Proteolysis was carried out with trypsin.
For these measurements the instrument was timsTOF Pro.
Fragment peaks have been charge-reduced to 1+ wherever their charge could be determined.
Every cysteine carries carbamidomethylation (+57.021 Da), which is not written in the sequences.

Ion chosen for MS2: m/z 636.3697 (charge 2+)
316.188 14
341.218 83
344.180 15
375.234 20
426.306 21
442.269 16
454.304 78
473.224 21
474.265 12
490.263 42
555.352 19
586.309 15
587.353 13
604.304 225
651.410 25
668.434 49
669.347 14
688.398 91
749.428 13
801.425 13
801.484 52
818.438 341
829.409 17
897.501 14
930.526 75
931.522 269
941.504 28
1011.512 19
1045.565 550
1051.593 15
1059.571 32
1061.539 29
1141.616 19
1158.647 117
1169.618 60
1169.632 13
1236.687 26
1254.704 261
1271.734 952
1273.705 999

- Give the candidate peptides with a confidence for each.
    LLNLK(hib)NDSLR, very likely, 90%

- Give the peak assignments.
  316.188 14 unassigned
341.218 83 b3
344.180 15 unassigned
375.234 20 y3
426.306 21 a4
442.269 16 internal NLK(hib)
454.304 78 b4
473.224 21 unassigned
474.265 12 unassigned
490.263 42 y4
555.352 19 internal LNLK(hib)
586.309 15 unassigned
587.353 13 unassigned
604.304 225 y5
651.410 25 b5-17
668.434 49 b5
669.347 14 unassigned
688.398 91 unassigned
749.428 13 unassigned
801.425 13 unassigned
801.484 52 unassigned
818.438 341 y6
829.409 17 unassigned
897.501 14 b7
930.526 75 unassigned
931.522 269 y7
941.504 28 unassigned
1011.512 19 unassigned
1045.565 550 y8
1051.593 15 unassigned
1059.571 32 unassigned
1061.539 29 unassigned
1141.616 19 y9-17
1158.647 117 y9
1169.618 60 unassigned
1169.632 13 unassigned
1236.687 26 unassigned
1254.704 261 unassigned
1271.734 952 parent
1273.705 999 unassigned

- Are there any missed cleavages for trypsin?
  No site was missed.

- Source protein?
  Translin (Tsn, Q62348), residues 183 to 192.

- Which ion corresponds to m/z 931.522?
  For m/z 931.522, the assignment is y7: the last 7 residues (LKNDSLR), charge 1+.

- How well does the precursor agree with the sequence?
  Calculation gives m/z 636.3695, hence an error of +0.3 ppm.